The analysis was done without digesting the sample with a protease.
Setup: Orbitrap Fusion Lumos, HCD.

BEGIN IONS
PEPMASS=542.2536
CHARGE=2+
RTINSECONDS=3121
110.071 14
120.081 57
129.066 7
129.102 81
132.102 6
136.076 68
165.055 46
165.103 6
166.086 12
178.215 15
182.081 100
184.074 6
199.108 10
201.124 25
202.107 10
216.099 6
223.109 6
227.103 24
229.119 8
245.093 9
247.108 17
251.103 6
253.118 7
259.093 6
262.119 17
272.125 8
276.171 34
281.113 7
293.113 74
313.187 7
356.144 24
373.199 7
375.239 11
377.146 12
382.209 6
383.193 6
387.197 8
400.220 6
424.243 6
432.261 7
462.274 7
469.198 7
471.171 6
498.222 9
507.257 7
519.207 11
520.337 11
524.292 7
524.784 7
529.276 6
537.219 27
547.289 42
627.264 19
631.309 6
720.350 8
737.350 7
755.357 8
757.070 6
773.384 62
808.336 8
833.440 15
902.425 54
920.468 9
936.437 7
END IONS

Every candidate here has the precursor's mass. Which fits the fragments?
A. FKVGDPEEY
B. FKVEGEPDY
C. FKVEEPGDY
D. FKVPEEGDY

Candidate A, FKVGDPEEY.

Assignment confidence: high, 99%
Peak labels: imm F at 120.081; imm Y at 136.076; y1 at 182.081; internal PE-CO at 199.108; internal PE at 227.103; internal EE at 259.093; internal VGD at 272.125; b2 at 276.171; y2-H2O at 293.113; internal PEE at 356.144; b3 at 375.239; b7++ at 387.197; internal KVGD at 400.220; b4 at 432.261; internal DPEE at 471.171; y4-H2O at 519.207; b5-H2O at 529.276; y4 at 537.219; b5 at 547.289; b7 at 773.384; y7 at 808.336; b8 at 902.425; y8 at 936.437